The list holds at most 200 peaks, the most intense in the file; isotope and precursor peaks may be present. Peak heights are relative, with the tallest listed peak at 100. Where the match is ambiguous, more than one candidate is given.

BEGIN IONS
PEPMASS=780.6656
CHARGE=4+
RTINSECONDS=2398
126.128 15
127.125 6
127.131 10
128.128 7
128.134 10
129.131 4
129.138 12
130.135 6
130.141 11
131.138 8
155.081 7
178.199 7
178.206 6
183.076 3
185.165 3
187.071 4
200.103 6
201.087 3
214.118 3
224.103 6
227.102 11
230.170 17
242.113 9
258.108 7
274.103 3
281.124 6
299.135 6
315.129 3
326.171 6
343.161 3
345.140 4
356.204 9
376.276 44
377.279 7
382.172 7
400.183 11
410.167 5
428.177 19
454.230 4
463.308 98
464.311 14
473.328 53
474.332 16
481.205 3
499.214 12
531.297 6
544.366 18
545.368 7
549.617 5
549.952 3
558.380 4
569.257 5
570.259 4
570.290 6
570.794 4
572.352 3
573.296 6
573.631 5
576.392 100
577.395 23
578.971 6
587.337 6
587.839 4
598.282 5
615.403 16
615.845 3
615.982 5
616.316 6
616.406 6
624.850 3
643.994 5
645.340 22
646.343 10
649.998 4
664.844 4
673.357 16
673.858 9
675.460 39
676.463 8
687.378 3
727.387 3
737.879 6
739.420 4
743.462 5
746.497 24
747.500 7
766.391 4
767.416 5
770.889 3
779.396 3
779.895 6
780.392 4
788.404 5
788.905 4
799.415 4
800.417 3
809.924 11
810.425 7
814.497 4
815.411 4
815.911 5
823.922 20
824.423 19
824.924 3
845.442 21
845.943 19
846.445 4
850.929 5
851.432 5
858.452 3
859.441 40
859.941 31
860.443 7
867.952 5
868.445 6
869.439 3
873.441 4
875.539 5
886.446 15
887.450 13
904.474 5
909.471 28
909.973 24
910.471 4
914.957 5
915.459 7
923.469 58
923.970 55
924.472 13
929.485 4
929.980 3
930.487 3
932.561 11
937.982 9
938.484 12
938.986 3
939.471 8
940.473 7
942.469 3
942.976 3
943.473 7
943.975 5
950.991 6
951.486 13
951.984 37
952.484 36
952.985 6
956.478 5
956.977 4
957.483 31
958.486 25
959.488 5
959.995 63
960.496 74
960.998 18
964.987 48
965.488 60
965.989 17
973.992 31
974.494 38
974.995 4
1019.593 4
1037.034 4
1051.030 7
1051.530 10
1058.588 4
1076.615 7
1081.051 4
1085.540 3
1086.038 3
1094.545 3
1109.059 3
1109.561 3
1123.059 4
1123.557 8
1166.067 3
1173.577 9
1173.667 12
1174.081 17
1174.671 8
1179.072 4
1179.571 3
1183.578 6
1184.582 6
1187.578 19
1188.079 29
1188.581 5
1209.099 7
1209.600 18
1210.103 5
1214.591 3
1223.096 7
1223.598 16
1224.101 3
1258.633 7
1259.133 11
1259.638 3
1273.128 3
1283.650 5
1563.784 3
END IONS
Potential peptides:
#1 AQRPSQVHGLRDETAAQTPGSGEAVLSK[TMT6plex], 99%
Chemical formula: C128[13C]4H220N41[15N]O45; Theoretical neutral mass: 3118.6322 Da; Mass error: +0.3 ppm; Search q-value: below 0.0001; Protein's organism: Mus musculus; Neutral mass: 3118.633 Da; Residues the ladder does not order: A1-Q2, P4-V7, G9-R11
Fragment ions: 126.128 -> reporter ion; 127.125 -> reporter ion; 127.131 -> reporter ion; 128.128 -> reporter ion; 128.134 -> reporter ion; 129.131 -> reporter ion; 129.138 -> reporter ion; 130.135 -> reporter ion; 130.141 -> reporter ion; 131.138 -> reporter ion; 155.081 -> internal PG; 183.076 -> b2-NH3; 187.071 -> internal GE; 200.103 -> b2; 201.087 -> internal EA; 224.103 -> internal PGS-H2O; 230.170 -> intact tag; 242.113 -> internal PGS; 258.108 -> internal GEA; 274.103 -> internal SGE; 299.135 -> internal PGSG; 343.161 -> internal TPGS; 345.140 -> internal SGEA; 356.204 -> b3; 376.276 -> y1; 377.279 -> y1+i; 428.177 -> internal PGSGE; 463.308 -> y2; 464.311 -> y2+i; 499.214 -> internal PGSGEA; 549.617 -> b15(3+); 549.952 -> b15(3+)+i; 558.380 -> y3-H2O; 573.296 -> b16(3+); 573.631 -> b16(3+)+i; 576.392 -> y3; 577.395 -> y3+i; 587.337 -> y10(2+); 587.839 -> y10(2+)+i; 615.845 -> b11(2+); 615.982 -> b17(3+); 616.316 -> b17(3+)+i; 664.844 -> b12-NH3(2+); 673.357 -> b12(2+); 673.858 -> b12(2+)+i; 675.460 -> y4; 676.463 -> y4+i; 737.879 -> b13(2+); 739.420 -> a7; 746.497 -> y5; 747.500 -> y5+i; 767.416 -> b7; 788.404 -> b14(2+); 788.905 -> b14(2+)+i; 815.411 -> b15-NH3(2+); 815.911 -> b15-NH3(2+)+i; 823.922 -> b15(2+); 824.423 -> b15(2+)+i; 824.924 -> b15(2+)+2i; 850.929 -> b16-NH3(2+); 851.432 -> b16-NH3(2+)+i; 859.441 -> b16(2+); 859.941 -> b16(2+)+i; 860.443 -> b16(2+)+2i; 875.539 -> y6; 886.446 -> b26(3+); 904.474 -> b8; 914.957 -> b17-NH3(2+); 915.459 -> b27(3+); 923.469 -> b17(2+); 923.970 -> b17(2+)+i; 924.472 -> b17(2+)+2i; 932.561 -> y7; 964.987 -> b18-H2O(2+); 965.488 -> b18-H2O(2+)+i; 965.989 -> b18-H2O(2+)+2i; 973.992 -> b18(2+); 974.494 -> b18(2+)+i; 974.995 -> b18(2+)+2i; 1019.593 -> y8; 1051.030 -> b20(2+); 1051.530 -> b20(2+)+i; 1076.615 -> y9; 1085.540 -> b21-H2O(2+); 1086.038 -> b21-H2O(2+)+i; 1094.545 -> b21(2+); 1123.059 -> b22(2+); 1123.557 -> b22(2+)+i; 1173.667 -> y10; 1174.671 -> y10+i; 1179.072 -> b23-NH3(2+); 1179.571 -> b23-NH3(2+)+i; 1187.578 -> b23(2+); 1188.079 -> b23(2+)+i; 1188.581 -> b23(2+)+2i; 1214.591 -> b24-NH3(2+); 1223.096 -> b24(2+); 1223.598 -> b24(2+)+i; 1224.101 -> b24(2+)+2i

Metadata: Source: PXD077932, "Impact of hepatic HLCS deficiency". Derived from Mus musculus. Experimental condition: run type: fraction series; material: liver; genotype: Hlcs floxed; time: 24 h fasted; tmt mix: eGFP-injected control and iCre-injected Hlcs liver knockout; fraction: 24. Protease for the digest: trypsin. Spectra from Orbitrap Fusion Lumos, fragmentation method HCD.